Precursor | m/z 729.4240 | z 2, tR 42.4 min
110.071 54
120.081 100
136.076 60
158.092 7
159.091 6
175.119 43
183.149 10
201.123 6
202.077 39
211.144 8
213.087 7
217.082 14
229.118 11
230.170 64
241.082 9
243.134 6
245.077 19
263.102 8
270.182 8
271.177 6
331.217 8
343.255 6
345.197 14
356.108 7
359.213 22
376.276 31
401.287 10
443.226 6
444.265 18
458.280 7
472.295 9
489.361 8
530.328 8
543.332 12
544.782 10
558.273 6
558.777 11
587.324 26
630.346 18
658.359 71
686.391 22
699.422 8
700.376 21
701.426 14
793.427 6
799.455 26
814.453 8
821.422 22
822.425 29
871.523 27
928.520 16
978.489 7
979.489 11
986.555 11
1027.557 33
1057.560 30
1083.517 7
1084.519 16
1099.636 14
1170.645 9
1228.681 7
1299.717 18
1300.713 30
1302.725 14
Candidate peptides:
#1 [TMT6plex]-EIDVIEEILR, probability 0.99
Mods: a TMT 6/10/11-plex tag on the N-terminus; Calculated mass: 1456.8340 Da; Mass error: -0.4 ppm; Bond coverage: 8 of 9; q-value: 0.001
Explained peaks: 175.119 y1; 401.287 y3; 530.328 y4; 871.523 y7; 986.555 y8; 1099.636 y9; 359.213 b1; 472.295 b2; 587.324 b3; 686.391 b4; 928.520 b6; 1057.560 b7; 1170.645 b8; 158.092 y1-NH3; 271.177 y2-NH3; 331.217 a1; 230.170 intact tag

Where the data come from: Species: Chryseobacterium sp. P567. Experimental condition: strain: WX1; material: cells; time: 24 h; medium: doxycycline degradation medium. Protein digestion was performed with trypsin. Fragmentation was carried out by HCD, with Orbitrap Exploris 480 as the instrument.